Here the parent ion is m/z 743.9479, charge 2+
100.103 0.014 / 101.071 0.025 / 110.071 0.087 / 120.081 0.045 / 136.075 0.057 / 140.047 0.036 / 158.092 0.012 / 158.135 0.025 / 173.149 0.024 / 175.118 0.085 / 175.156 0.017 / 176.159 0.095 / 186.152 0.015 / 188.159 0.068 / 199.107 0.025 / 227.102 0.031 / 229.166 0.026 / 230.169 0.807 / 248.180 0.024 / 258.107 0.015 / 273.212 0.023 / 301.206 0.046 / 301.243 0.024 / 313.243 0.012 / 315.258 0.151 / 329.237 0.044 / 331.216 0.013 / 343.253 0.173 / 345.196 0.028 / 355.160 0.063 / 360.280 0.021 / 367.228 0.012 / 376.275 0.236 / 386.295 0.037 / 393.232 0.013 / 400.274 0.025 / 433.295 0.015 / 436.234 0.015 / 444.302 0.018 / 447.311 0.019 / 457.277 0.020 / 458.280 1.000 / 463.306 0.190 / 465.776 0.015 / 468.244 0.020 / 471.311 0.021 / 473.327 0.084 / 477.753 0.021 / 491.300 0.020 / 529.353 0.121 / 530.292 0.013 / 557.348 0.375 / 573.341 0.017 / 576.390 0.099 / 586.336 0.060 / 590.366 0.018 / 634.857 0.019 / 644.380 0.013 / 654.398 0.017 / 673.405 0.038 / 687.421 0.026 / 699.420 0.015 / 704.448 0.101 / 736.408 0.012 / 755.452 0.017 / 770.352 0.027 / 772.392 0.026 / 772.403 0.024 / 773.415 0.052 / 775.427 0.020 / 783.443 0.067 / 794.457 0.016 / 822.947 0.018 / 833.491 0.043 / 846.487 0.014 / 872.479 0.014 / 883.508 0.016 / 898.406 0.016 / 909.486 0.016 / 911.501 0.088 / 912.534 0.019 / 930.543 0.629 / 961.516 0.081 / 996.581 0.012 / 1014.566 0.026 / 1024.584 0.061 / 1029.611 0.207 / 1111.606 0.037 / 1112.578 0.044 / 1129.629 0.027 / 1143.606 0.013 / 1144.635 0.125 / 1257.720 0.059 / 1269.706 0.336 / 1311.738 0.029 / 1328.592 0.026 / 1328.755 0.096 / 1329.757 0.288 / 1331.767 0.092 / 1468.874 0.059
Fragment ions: 376.275 [y1], 463.306 [y2], 576.390 [y3], 704.448 [y4], 833.491 [y5], 930.543 [y6], 465.776 [y6++], 1029.611 [y7], 1144.635 [y8], 343.253 [b1], 458.280 [b2], 557.348 [b3], 654.398 [b4], 783.443 [b5], 911.501 [b6], 1024.584 [b7], 1111.606 [b8], 687.421 [y4-NH3], 912.534 [y6-H2O], 315.258 [a1], 529.353 [a3], 755.452 [a5], 883.508 [a6], 199.107 [internal-PE-CO], 227.102 [internal-PE], 258.107 [internal-EQ], 355.160 [internal-PEQ], 468.244 [internal-PEQL], 101.071 [immonium Q], 230.169 [intact tag]
Match: (+229.16)-LDVPEQLSK(+229.16)
ID confidence: 0.99
Other possibilities: none
Modified residues: a TMT 6/10/11-plex tag on the N-terminus and a TMT 6/10/11-plex tag on K9; Formula: C61[13C]8H117N13[15N]2O20; Calculated mass: 1485.8808 Da; Precursor error: +0.3 ppm; Matched intensity: 63%; Bond coverage: 8 of 8; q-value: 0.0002; Taxon: Nematostella vectensis; Precursor neutral mass: 1485.881 Da

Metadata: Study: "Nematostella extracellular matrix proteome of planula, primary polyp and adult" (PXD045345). Sample organism: Nematostella vectensis. Conditions of this sample: material: decellularized mesoglea (extracellular matrix). The digest was prepared with trypsin. MS used: Q Exactive.